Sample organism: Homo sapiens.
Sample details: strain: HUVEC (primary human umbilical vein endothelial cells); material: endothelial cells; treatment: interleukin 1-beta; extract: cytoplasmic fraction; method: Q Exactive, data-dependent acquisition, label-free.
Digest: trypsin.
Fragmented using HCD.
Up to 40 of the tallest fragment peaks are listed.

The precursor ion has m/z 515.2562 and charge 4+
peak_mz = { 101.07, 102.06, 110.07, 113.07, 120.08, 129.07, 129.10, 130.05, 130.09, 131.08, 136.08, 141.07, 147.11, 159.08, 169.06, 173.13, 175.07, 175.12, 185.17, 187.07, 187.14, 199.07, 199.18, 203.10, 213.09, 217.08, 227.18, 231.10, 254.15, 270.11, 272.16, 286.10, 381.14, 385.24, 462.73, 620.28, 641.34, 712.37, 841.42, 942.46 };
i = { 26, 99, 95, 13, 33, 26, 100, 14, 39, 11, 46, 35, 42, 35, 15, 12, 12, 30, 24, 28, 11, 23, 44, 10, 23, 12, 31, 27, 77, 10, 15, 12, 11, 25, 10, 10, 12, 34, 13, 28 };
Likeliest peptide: GTILISSEEGETEAN[+0.9840]NHKK
Probability: 50%
Close rivals: GTILISSEEGETEANN[+0.9840]HKK (40%)
The fragments leave the site open.
Protein match: SUMO-activating enzyme subunit 2 (UBA2, Q9UBT2)
Position in protein: 487-505
Species: Homo sapiens
Precursor neutral mass: 2056.996 Da
Explained peaks (best match): [(147.11, "y1"), (641.34, "y5"), (712.37, "y6"), (841.42, "y7"), (942.46, "y8"), (159.08, "b2"), (272.16, "b3"), (385.24, "b4"), (129.10, "y1-H2O"), (130.09, "y1-NH3"), (462.73, "y8-H2O 2+"), (620.28, "y11-H2O 2+"), (141.07, "b2-H2O"), (254.15, "b3-H2O"), (131.08, "a2"), (169.06, "int. EG-H2O"), (175.07, "int. SS"), (187.07, "int. EG"), (199.07, "int. SE-H2O"), (199.18, "int. IL-CO"), (203.10, "int. ET-CO"), (213.09, "int. ET-H2O"), (217.08, "int. SE"), (227.18, "int. IL"), (231.10, "int. ET"), (102.06, "E immonium"), (110.07, "H immonium")]